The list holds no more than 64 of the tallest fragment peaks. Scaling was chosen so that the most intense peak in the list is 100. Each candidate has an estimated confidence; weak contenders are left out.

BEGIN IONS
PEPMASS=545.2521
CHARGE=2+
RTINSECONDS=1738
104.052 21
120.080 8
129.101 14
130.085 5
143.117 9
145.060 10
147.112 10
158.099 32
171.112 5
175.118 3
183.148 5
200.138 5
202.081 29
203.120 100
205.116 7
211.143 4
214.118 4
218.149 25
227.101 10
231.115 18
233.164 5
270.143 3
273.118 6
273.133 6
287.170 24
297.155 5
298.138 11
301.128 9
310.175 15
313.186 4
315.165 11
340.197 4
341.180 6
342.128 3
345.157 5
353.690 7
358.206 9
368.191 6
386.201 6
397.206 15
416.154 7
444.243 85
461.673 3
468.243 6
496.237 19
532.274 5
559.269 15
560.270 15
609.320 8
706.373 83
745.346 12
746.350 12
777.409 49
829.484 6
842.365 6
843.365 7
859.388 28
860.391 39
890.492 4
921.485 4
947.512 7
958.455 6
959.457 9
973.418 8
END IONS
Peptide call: MVNWDPEAK
Conf.: 99%
Formula: C48H72N12O15S; Calculated mass: 1088.4961 Da; Bonds covered: 7 of 8; Protein match: Valine--tRNA ligase (valS, A5FHM0); Protein's organism: Flavobacterium johnsoniae; Residues whose order the peaks leave open: P6-E7
Identified fragments: 104.05 (imm M) | 129.10 (y1-18) | 130.09 (y1-17) | 147.11 (y1) | 200.14 (y2-18) | 203.12 (a2) | 218.15 (y2) | 231.12 (b2) | 298.14 (PEA internal) | 342.13 (DPE internal) | 345.16 (b3) | 416.15 (NWD internal) | 444.24 (y4) | 559.27 (y5) | 745.35 (y6) | 842.37 (y7-17) | 859.39 (y7) | 958.46 (y8)

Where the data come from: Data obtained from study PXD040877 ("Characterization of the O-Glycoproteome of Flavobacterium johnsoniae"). Organism(s): Flavobacterium johnsoniae UW101. Experimental condition: strain: UW101; material: soluble fraction; extract: SDS-PAGE gel bands, trypsin digest. Enzyme used for proteolysis: trypsin. The spectra were recorded on Orbitrap Fusion Lumos.